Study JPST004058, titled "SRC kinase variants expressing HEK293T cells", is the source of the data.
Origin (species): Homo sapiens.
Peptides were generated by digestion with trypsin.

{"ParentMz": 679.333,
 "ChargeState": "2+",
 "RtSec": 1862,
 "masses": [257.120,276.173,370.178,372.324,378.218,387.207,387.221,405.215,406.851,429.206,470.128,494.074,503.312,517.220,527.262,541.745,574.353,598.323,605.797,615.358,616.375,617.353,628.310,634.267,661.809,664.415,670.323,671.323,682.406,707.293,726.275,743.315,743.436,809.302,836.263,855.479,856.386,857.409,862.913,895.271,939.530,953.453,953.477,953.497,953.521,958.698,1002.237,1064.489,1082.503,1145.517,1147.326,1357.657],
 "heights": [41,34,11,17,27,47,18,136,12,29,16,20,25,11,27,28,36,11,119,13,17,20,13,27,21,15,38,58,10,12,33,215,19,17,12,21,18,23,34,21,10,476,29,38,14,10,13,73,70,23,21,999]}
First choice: FKEPLPEY[Phospho]VR
How sure: 99%
PTMs: phosphorylation on Y8
Molecular formula: C61H93N14O19P
Calculated monoisotopic mass: 1356.6479 Da
Intensity explained: 75%
Bonds covered: 6 of 9
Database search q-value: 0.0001
Protein match: RNA-binding protein NOB1 (NOB1, Q9ULX3)
Location: 55-64
Organism: Homo sapiens
Order taken from the database: P6-E7, Y8-R10
Fragment matches: 276.17 b2; 387.21 b3-18; 405.22 b3; 517.22 y3; 541.75 y8^2; 598.32 b5-17; 605.80 y9^2; 615.36 b5; 670.32 p-18^2; 726.28 y5-17; 743.32 y5; 856.39 y6; 953.45 y7; 1064.49 y8-18; 1082.50 y8; 1357.66 p